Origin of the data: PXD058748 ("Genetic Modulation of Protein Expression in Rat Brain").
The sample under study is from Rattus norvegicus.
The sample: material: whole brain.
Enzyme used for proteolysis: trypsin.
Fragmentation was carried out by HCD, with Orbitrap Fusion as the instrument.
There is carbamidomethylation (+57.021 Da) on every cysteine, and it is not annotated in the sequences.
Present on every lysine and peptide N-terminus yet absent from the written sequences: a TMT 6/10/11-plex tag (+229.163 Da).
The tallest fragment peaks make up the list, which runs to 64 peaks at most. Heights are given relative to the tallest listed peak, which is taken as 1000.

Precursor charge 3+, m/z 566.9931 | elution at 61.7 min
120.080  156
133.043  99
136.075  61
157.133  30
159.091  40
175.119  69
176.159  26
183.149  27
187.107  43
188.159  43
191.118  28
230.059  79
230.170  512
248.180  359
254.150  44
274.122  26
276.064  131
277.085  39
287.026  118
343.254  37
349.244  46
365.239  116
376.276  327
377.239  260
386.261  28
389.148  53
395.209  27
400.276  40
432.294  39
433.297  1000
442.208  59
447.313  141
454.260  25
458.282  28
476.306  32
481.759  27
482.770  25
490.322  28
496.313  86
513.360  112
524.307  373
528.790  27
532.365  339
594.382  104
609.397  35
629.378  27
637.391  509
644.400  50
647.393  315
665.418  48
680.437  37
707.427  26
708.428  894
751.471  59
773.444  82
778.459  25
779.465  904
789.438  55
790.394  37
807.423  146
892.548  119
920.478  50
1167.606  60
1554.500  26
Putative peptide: FFLAALCDVGK (confidence 99%)
Precursor mass error: -0.3 ppm
Explained intensity: 75%
Bonds covered: 10 of 10
Protein's organism: Rattus norvegicus
What each peak is: Imm-F at 120.080, Imm-C(cam) at 133.043, tag ion at 230.170, internal LC at 274.122, internal CD at 276.064, a1 at 349.244, y1 at 376.276, b1 at 377.239, internal LCD at 389.148, y5-18^2 at 395.209, y2 at 433.297, a2 at 496.313, b2 at 524.307, y3 at 532.365, a3 at 609.397, y4-18 at 629.378, b3 at 637.391, y4 at 647.393, a4 at 680.437, b4 at 708.428, a5 at 751.471, b5 at 779.465, y5-17 at 790.394, y5 at 807.423, b6 at 892.548, b8 at 1167.606